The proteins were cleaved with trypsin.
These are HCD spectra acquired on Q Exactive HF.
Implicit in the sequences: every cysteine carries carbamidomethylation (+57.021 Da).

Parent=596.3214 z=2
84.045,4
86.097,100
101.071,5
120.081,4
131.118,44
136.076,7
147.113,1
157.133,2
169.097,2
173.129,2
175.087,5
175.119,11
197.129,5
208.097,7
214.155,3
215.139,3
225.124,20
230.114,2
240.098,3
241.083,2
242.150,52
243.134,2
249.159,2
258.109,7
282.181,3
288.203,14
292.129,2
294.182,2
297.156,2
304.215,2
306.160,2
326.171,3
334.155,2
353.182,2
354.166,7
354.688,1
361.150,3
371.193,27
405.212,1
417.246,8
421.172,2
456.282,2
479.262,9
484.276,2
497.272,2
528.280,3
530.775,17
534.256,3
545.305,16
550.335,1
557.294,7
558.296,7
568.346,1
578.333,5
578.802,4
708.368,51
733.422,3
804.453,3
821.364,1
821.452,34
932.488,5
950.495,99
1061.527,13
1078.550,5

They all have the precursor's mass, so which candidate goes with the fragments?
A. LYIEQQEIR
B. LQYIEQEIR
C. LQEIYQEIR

C

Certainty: 99%
Fragment assignments:
175.119  y1
288.203  y2
417.246  y3
545.305  y4
708.368  y5
354.688  y5^2
821.452  y6
950.495  y7
1078.550  y8
242.150  b2
371.193  b3
484.276  b4
528.280  y4-NH3
932.488  y7-H2O
1061.527  y8-NH3
530.775  y8-H2O^2
225.124  b2-NH3
353.182  b3-H2O
354.166  b3-NH3
214.155  a2
456.282  a4
215.139  int. EI-CO
230.114  int. QE-CO
240.098  int. QE-H2O
243.134  int. EI
258.109  int. QE
292.129  int. YQ
405.212  int. IYQ
421.172  int. YQE
534.256  int. QEIY
84.045  imm. E-H2O
86.097  imm. L/I
101.071  imm. Q
136.076  imm. Y